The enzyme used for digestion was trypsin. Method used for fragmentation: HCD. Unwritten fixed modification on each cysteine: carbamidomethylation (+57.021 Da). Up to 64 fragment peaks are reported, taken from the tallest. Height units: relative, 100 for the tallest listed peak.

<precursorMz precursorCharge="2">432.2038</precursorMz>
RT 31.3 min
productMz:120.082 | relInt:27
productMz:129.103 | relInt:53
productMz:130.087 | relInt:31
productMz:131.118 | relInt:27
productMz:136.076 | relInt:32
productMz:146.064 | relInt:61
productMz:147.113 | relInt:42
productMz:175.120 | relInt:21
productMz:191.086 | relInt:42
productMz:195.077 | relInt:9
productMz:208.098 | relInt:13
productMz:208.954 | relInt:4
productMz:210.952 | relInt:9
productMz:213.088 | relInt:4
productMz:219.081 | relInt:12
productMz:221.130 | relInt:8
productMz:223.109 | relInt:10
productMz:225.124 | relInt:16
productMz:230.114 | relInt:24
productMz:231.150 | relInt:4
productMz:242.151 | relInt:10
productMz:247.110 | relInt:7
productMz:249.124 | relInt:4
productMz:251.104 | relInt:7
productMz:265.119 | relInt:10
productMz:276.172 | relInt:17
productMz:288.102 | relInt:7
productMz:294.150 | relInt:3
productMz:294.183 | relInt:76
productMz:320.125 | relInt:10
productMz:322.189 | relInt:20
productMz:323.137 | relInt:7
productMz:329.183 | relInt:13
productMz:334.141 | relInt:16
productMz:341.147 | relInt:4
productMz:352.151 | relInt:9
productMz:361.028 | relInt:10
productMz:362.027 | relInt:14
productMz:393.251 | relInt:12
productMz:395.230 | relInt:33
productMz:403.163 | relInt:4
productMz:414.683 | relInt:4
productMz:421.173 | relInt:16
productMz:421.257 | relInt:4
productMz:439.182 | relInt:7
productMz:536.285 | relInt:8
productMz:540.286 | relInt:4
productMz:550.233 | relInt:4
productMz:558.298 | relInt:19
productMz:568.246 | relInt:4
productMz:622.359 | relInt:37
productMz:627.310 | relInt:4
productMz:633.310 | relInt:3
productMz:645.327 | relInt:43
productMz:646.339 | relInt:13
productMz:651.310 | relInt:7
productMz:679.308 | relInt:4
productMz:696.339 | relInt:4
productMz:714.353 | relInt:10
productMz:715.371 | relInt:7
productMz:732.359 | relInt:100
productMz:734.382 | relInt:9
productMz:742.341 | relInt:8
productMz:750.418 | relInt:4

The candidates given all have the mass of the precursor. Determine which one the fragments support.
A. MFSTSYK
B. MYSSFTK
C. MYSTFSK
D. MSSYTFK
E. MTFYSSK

D - MSSYTFK. Matched b and y fragment ions: 2 for A, 3 for B, 2 for C, 7 for D and 2 for E.

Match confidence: confident
Matched peaks: {"y_6+": 732.359, "y_2+": 294.183, "y_1-H2O+": 129.103, "y_5+": 645.327, "y_1+": 147.113, "a_2+": 191.086, "y_3+": 395.230, "imm Y": 136.076, "y_1-NH3+": 130.087, "imm F": 120.082, "y_4+": 558.298, "y_2-H2O+": 276.172, "internal-SYT-H2O": 334.141, "b_2+": 219.081, "internal-SY-CO": 223.109, "y_6-H2O+": 714.353, "internal-YT": 265.119, "internal-SYT": 352.151, "internal-TF-CO": 221.130, "internal-SSYT": 439.182, "internal-YT-H2O": 247.110, "internal-SY": 251.104, "b_3-H2O+": 288.102, "y_4-H2O+": 540.286, "internal-TF": 249.124}